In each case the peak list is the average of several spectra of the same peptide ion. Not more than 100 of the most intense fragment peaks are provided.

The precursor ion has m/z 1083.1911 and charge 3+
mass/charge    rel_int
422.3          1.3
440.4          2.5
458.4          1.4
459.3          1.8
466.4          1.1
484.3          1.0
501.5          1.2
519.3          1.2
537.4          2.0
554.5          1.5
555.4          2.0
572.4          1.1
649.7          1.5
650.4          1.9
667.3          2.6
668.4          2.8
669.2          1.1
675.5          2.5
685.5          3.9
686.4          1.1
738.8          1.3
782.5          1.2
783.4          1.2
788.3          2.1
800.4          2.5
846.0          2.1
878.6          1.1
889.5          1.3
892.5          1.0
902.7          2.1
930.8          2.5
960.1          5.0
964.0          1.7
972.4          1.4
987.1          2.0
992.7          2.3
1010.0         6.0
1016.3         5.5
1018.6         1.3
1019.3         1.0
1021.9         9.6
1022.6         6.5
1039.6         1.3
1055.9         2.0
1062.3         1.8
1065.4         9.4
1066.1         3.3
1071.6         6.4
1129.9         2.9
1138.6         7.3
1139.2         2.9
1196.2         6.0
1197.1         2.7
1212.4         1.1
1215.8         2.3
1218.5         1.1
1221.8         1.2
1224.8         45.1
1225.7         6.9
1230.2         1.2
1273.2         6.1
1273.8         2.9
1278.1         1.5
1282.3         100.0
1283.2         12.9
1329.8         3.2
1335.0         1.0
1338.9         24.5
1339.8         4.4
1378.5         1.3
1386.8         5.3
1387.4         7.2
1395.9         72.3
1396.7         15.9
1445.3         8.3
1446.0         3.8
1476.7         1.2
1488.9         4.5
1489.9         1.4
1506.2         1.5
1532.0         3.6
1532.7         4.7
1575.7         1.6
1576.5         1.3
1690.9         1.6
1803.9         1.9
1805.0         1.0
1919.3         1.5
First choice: ALSSVNIDGDEEVDIDVEETVETISEKPSK
Probability: 0.99
Theoretical neutral mass: 3246.5515 Da
Bond coverage: 14 of 29
Interpreted peaks: y23^2+ at 1282.3; y25^2+ at 1395.9; y22^2+ at 1224.8; y24^2+ at 1338.9; y28^3+ at 1021.9; y26^2+ at 1445.3; y20^2+ at 1138.6; y23-H2O^2+ at 1273.2; y21^2+ at 1196.2; y17^2+ at 960.1; y27^2+ at 1488.9; b7 at 685.5; b20^2+ at 1066.1; b7-NH3 at 668.4; b5-H2O at 440.4; b8 at 800.4; y6 at 675.5; y22-H2O^2+ at 1215.8; y15^2+ at 846.0; y16^2+ at 902.7; b6-NH3 at 555.4; b7 isotope at 686.4

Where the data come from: Sample from Schizosaccharomyces pombe. Frag. method: CID. The fragment scans are low resolution (about ±0.5 m/z).